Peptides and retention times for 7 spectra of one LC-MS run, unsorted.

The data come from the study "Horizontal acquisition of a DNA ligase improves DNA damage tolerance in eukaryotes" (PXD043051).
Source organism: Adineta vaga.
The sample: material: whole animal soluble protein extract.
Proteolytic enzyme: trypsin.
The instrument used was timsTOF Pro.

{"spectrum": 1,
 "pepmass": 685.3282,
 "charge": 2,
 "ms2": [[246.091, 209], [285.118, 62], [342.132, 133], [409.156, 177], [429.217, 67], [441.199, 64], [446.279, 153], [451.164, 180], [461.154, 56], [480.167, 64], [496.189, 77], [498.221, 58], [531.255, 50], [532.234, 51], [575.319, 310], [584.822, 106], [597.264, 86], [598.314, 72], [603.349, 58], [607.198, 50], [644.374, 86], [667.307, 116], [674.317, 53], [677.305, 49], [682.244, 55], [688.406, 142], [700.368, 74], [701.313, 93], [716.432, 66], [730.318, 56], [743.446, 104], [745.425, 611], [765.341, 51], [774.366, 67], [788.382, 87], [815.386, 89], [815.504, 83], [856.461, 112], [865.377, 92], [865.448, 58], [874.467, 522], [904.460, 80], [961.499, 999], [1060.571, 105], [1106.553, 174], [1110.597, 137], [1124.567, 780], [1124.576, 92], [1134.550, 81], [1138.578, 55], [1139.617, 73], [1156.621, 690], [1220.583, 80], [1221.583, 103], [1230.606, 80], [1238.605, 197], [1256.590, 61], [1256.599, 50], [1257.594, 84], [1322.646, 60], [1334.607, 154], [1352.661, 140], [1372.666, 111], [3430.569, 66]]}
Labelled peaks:
246.091,b2
409.156,b3
429.217,int(IEW)
446.279,y3
496.189,b4
575.319,y4
682.244,b6
688.406,y5
745.425,y6
856.461,y7-H2O
874.467,y7
961.499,y8
1106.553,y9-H2O
1124.567,y9
1220.583,y10-H2O
1221.583,y10-NH3
1238.605,y10
Call: MNYSEGIEWLK
Confidence: confident, 99%
Likely co-fragmented peptide: VLPDEVLNTLQK/2 at m/z 684.89, with y5 603.349, y6 716.432, y7 815.504, y10 1156.621
Elution time: 63.4 minutes

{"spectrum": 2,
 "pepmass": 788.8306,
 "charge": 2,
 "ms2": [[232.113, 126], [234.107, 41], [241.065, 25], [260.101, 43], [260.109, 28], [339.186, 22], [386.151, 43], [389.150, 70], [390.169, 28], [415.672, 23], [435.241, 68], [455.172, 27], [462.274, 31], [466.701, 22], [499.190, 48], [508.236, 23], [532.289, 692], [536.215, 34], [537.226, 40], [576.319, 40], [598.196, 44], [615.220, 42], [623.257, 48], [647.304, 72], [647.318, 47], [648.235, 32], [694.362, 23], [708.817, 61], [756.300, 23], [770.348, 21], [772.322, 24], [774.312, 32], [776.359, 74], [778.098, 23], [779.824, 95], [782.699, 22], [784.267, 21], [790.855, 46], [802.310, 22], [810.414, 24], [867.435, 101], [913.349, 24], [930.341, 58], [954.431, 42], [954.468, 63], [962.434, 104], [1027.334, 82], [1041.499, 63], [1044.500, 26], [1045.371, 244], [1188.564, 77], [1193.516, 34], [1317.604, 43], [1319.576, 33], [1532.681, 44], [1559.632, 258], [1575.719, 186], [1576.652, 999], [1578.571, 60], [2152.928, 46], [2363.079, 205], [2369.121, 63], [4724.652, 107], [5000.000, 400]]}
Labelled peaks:
386.151,b3
435.241,y3
532.289,y4
598.196,b5-NH3
615.220,b5
647.318,y5
708.817,y11²⁺
776.359,y6
779.824,prec-H2O²⁺
784.267,b6-NH3
930.341,b7
962.434,y7
1045.371,b8
1319.576,y10
1576.652,prec
Call: C[+57.0215]PQNDWEDPPYR
Confidence: confident, 99%
Elution time: 38.9 minutes

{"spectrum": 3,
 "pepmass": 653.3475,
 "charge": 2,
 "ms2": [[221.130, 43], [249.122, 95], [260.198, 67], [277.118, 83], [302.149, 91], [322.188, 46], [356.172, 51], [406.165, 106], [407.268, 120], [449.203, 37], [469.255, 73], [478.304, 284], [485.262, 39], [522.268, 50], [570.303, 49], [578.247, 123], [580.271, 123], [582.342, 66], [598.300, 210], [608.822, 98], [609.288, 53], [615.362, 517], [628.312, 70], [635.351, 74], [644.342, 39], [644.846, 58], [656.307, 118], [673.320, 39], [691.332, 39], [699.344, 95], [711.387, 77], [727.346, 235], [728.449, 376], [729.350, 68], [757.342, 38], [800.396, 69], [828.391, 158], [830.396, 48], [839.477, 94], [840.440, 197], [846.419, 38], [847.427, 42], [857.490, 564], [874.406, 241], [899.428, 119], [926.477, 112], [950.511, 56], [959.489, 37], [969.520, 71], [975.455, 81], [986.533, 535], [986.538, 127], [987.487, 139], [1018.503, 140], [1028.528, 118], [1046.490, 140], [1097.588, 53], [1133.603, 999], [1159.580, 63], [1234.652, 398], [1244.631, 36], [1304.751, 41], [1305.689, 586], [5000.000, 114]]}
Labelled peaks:
221.130,int(TF-CO)
249.122,int(TF)
260.198,y2
277.118,int(FE)
302.149,b3-H2O
322.188,int(LHA)
356.172,int(HAF)
406.165,int(FEE)
407.268,y3
449.203,b4
469.255,int(LHAF)
478.304,y4
485.262,y8-NH3²⁺
578.247,b5
608.822,y10-H2O²⁺
615.362,y5
644.342,prec-H2O²⁺
644.846,prec-H2O²⁺ isotope
673.320,b6-H2O
691.332,b6
728.449,y6
800.396,a7
828.391,b7
839.477,y7-H2O
857.490,y7
899.428,b8
986.533,y8
1018.503,a9
1046.490,b9
1133.603,y9
1159.580,b10
1234.652,y10
1305.689,prec
Call: ATFEELHAFIK
Confidence: confident, 99%
Elution time: 54.0 minutes

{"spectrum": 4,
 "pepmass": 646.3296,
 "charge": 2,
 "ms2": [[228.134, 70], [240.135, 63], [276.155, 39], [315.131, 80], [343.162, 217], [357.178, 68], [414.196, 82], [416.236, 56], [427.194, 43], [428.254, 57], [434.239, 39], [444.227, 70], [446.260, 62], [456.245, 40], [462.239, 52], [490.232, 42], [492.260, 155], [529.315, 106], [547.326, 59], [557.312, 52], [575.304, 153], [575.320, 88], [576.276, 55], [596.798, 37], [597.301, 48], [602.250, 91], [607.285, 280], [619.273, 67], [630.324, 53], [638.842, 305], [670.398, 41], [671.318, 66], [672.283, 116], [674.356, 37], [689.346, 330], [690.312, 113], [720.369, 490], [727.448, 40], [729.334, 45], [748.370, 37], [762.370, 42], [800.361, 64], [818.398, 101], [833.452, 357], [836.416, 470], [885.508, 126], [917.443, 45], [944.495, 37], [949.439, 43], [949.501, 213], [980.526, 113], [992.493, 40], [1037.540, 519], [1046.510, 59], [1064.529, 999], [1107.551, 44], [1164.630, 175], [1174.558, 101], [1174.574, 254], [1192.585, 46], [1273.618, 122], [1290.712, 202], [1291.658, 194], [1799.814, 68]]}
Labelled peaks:
228.134,b2
276.155,y2
315.131,int(NEA)
343.162,b3
357.178,int(QDL)
414.196,int(NEAV)
428.254,y4-H2O
446.260,y4
456.245,b4
490.232,int(DLFN)
575.304,y5
596.798,y10²⁺
597.301,y10²⁺ isotope
689.346,y6
818.398,y7-H2O
836.416,y7
917.443,b8
949.501,y8
1046.510,y9-H2O
1064.529,y9
1174.574,y10-H2O
1192.585,y10
1291.658,prec
Call: VQDLFNEAVEK
Confidence: confident, 99%
Elution time: 45.0 minutes

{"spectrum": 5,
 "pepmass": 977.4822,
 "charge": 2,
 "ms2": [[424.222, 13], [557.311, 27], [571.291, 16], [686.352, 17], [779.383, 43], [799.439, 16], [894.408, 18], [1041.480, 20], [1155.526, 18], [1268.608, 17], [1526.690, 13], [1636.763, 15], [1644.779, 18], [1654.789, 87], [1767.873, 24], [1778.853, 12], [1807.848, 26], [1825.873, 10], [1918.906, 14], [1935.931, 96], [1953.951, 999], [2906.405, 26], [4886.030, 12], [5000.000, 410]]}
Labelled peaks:
424.222,y3
557.311,b4
571.291,y4
686.352,b5
779.383,y6
799.439,b6
894.408,y7
1041.480,y8
1155.526,y9
1268.608,y10
1526.690,y12
1636.763,y13-H2O
1644.779,b13
1654.789,y13
1767.873,y14
1807.848,b14
1953.951,prec
Call: WLKEELNFDHAFNYK
Confidence: confident, 99%
Elution time: 61.3 minutes

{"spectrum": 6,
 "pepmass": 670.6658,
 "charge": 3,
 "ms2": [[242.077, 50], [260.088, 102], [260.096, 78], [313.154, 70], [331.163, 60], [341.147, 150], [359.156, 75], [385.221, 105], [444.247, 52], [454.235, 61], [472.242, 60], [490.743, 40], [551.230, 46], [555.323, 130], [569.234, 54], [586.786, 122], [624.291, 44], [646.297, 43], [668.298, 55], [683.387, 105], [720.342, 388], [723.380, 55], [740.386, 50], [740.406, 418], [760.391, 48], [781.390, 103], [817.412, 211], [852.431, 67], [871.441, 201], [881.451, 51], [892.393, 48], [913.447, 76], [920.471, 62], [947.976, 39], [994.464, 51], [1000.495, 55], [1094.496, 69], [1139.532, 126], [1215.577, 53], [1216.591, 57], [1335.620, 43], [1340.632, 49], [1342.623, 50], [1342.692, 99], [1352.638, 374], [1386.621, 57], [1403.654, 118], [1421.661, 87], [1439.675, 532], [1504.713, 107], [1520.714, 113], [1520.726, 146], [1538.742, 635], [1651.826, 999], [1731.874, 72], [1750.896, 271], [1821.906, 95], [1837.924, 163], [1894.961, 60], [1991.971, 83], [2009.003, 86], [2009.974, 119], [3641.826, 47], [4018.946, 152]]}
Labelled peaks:
242.077,b3-H2O
260.088,b3
331.163,a4
341.147,b4-H2O
359.156,b4
385.221,y3
444.247,a5
454.235,b5-H2O
472.242,b5
555.323,y5
683.387,y6
720.342,y14²⁺
723.380,y7-NH3
740.406,y7
817.412,y16-H2O²⁺
852.431,b9
871.441,y8
947.976,y19²⁺
1000.495,y9
1139.532,b12
1215.577,y12
1335.620,y13-NH3
1352.638,y13
1421.661,y14-H2O
1439.675,y14
1520.726,y15-H2O
1538.742,y15
1651.826,y16
1750.896,y17
1837.924,y18
1894.961,y19
2009.974,prec
Call: DGSVLVSHGGTEMGQGLHTK
Confidence: confident, 99%
Elution time: 31.5 minutes

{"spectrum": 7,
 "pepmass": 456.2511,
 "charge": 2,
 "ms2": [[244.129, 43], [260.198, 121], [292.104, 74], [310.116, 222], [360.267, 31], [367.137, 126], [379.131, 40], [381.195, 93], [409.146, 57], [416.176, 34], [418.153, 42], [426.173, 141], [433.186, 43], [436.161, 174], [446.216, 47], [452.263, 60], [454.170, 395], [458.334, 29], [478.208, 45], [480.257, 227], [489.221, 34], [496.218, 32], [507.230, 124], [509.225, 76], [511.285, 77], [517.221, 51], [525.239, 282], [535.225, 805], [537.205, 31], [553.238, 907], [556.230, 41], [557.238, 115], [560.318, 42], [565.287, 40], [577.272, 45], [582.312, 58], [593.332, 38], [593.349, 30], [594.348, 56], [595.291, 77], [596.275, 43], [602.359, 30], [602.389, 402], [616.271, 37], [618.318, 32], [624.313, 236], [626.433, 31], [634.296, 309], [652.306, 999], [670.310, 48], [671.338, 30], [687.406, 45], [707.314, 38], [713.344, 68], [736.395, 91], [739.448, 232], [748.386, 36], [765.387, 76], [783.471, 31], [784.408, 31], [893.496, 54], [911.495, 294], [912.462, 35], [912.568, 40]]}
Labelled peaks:
244.129,int(GSV)
260.198,y2
292.104,b3-H2O
310.116,b3
367.137,b4
426.173,a5
436.161,b5-H2O
454.170,b5
458.334,y4
525.239,a6
535.225,b6-H2O
553.238,b6
602.389,y6
624.313,a7
634.296,b7-H2O
652.306,b7
739.448,y7
765.387,b8
911.495,prec
Call: GDHGSVVIK
Confidence: confident, 99%
Elution time: 5.0 minutes